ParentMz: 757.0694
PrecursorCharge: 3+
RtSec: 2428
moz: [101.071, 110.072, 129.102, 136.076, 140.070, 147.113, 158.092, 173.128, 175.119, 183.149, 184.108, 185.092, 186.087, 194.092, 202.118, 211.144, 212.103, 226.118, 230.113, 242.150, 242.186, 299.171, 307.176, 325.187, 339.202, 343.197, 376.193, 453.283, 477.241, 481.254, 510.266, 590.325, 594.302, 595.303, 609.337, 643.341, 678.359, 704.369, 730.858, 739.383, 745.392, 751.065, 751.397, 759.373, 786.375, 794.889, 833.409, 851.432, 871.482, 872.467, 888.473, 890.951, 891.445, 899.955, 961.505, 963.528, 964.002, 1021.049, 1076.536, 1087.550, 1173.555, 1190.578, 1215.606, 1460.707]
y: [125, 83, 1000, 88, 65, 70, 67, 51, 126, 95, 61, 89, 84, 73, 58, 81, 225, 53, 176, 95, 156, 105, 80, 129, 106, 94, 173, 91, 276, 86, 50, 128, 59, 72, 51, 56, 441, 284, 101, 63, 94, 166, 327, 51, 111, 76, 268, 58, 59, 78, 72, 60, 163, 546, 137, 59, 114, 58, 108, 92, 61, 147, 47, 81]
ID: QTLKPLQGNVNDKENLTGSGR
Assignment confidence: firm, 99%
Modifications: none
Molecular formula: C94H161N31O34
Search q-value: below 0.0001
Protein's organism: Drosophila melanogaster
Order taken from the database: Q1-T2, G8-V10, G18-G20
Marked peaks: y1 (175.12) | y4 (376.19) | y5 (477.24) | y6 (590.33) | y7 (704.37) | y8 (833.41) | y9 (961.51) | y9(2+) (481.25) | y10 (1076.54) | y11 (1190.58) | y14 (1460.71) | y14(2+) (730.86) | y15(2+) (794.89) | y16(2+) (851.43) | y17(2+) (899.96) | y18(2+) (964.00) | b2 (230.11) | b3 (343.20) | y1-NH3 (158.09) | y11-NH3 (1173.56) | y15-NH3(2+) (786.38) | y17-H2O(2+) (890.95) | y17-NH3(2+) (891.45) | b2-H2O (212.10) | b3-H2O (325.19) | b4-H2O (453.28) | b9-NH3 (963.53) | b16-NH3(2+) (888.47) | a1 (101.07) | a2 (202.12) | precursor-H2O(3+) (751.07) | precursor-NH3(3+) (751.40) | internal-PL-CO (183.15) | internal-QG (186.09) | internal-PL (211.14) | internal-LQ (242.15) | internal-LK (242.19) | internal-LQG (299.17) | internal-PLQ (339.20) | internal-PLQGN (510.27) | internal-PLQGNV (609.34)

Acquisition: The analysed material came from Drosophila melanogaster. Proteins were cut into peptides with trypsin. These are HCD spectra acquired on Q Exactive.